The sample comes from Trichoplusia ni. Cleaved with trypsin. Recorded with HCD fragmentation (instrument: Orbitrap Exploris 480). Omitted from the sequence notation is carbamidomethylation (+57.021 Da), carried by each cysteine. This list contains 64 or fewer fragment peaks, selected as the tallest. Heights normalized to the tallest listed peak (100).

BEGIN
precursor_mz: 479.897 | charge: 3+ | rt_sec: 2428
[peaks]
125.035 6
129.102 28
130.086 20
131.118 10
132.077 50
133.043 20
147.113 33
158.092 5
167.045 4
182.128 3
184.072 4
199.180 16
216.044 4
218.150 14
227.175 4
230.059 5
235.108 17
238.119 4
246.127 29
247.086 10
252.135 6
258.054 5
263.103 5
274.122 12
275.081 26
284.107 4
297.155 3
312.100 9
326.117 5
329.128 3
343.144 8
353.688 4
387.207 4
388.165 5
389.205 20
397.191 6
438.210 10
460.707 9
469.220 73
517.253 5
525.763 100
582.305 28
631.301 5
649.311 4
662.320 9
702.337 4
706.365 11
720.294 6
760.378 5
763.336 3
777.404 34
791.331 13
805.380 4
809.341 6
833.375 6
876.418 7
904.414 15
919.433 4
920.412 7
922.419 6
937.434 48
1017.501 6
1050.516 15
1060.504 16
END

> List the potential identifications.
{"NCILCANRSMAK": "99%"}

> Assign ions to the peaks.
ion	m/z
y(1)-H2O	129.102
y(1)-NH3	130.086
C(cam) immonium	133.043
y(1)	147.113
internal IL-CO	199.180
y(2)	218.150
internal IL	227.175
internal CI-CO	246.127
a(2)	247.086
b(2)-NH3	258.054
internal CI	274.122
b(2)	275.081
y(6)(2+)	353.688
internal CIL	387.207
b(3)	388.165
y(7)(2+)	389.205
y(8)-NH3(2+)	460.707
y(8)(2+)	469.220
y(9)-NH3(2+)	517.253
y(9)(2+)	525.763
y(10)(2+)	582.305
y(11)(2+)	662.320
y(6)	706.365
y(7)-NH3	760.378
y(7)	777.404
y(8)-NH3	920.412
y(8)	937.434
y(9)	1050.516

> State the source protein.
LOW QUALITY PROTEIN: baculoviral IAP repeat-containing protein 6-like (LOC113492500, A0A7E5VBV7), residues 1271 to 1282.

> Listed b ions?
b2 and b3.